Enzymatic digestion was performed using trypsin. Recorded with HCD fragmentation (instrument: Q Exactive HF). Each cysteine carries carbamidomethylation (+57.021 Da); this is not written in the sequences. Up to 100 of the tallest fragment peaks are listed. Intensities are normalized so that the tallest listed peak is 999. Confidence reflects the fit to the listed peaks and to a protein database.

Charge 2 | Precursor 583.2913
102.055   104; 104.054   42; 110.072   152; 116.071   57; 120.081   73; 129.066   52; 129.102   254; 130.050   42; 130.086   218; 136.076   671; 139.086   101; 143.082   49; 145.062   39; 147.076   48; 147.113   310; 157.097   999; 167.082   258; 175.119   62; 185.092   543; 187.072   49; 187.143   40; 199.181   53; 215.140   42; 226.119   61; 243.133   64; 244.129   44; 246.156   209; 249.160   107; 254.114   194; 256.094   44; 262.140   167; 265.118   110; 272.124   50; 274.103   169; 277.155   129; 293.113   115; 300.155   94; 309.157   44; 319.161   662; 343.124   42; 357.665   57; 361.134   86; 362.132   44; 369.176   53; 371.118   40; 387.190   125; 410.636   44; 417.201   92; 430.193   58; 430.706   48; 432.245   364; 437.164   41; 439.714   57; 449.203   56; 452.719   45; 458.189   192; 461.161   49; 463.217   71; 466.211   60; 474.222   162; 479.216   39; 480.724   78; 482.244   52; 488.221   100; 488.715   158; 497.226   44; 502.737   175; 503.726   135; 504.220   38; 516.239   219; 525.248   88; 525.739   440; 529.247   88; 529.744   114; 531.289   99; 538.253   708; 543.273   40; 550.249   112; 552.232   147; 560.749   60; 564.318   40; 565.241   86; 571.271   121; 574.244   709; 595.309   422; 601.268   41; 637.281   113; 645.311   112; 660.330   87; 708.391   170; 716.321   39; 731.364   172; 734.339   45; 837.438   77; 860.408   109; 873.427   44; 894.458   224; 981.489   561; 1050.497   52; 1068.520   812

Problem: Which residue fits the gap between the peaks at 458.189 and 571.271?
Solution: Here the gap is 113.082, a match for leucine or isoleucine (L/I) with its residue mass of 113.084.

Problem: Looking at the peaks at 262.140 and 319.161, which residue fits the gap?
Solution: The gap comes to 57.021. The residue that fits is glycine (G), residue mass 57.021.

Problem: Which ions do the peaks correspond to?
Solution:
- y1 +K, 147.113
- y2 +D, 262.140
- y3 +G, 319.161
- y4 +I, 432.245
- y5 +Y, 595.309
- y6 +I, 708.391
- y7 +E, 837.438
- y8 +G, 894.458
- y9 +S, 981.489
- y10 +S, 1068.520
- b2 +PS, 185.092
- b3 +S, 272.124
- b5 +GE, 458.189
- b6 +I, 571.271
- b7 +Y, 734.339
- y1-H2O, 129.102
- y1-NH3, 130.086
- y9-H2O++, 482.244
- b2-H2O, 167.082
- b3-H2O, 254.114
- b7-H2O, 716.321
- a2, 157.097
- a3, 244.129
- a5, 430.193
- internal-SG, 145.062
- internal-GE, 187.072
- internal-EI-CO, 215.140
- internal-EI, 243.133
- internal-IY-CO, 249.160
- internal-SGE-H2O, 256.094
- internal-SGE, 274.103
- internal-IY, 277.155
- internal-GEI, 300.155
- internal-SSGE, 361.134
- internal-SGEI, 387.190
- internal-YIGD, 449.203
- internal-GEIY, 463.217
- immonium E, 102.055
- immonium Y, 136.076

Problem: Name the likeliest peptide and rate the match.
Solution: PSSGEIYIGDK [very high, 99%]

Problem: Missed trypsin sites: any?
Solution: None were missed.

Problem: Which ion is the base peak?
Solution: The identity of the m/z 157.097 peak is a2: the first 2 residues (PS), charge 1+, minus CO.